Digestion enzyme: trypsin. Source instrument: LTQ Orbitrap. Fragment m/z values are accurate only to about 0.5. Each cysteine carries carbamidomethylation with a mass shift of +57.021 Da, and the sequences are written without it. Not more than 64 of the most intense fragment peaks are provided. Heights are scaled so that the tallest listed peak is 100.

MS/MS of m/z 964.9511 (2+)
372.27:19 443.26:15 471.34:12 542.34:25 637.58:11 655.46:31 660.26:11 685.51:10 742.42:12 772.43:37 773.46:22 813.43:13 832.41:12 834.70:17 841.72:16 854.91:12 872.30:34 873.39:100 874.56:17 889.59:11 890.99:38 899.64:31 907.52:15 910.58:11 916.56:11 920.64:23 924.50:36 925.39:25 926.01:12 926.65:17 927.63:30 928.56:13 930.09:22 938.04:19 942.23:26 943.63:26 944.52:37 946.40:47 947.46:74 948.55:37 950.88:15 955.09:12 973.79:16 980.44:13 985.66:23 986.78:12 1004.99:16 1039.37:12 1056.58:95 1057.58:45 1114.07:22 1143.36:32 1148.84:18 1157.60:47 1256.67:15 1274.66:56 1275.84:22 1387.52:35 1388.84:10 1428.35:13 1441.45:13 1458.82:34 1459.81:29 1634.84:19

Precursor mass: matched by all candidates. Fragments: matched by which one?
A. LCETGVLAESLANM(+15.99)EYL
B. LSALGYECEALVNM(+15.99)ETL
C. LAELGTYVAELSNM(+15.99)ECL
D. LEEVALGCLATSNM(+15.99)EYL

D, sequence LEEVALGCLATSNM(+15.99)EYL.

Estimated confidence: 99%
Fragment matches: 772.43 y6, 873.39 y7, 944.52 y8, 1057.58 y9, 1274.66 y11, 1387.52 y12, 1458.82 y13, 372.27 b3, 471.34 b4, 542.34 b5, 655.46 b6, 985.66 b9, 1056.58 b10, 1157.60 b11, 1634.84 b15, 443.26 a4, 773.46 y6 isotope, 874.56 y7 isotope, 986.78 b9 isotope, 1275.84 y11 isotope, 1459.81 y13 isotope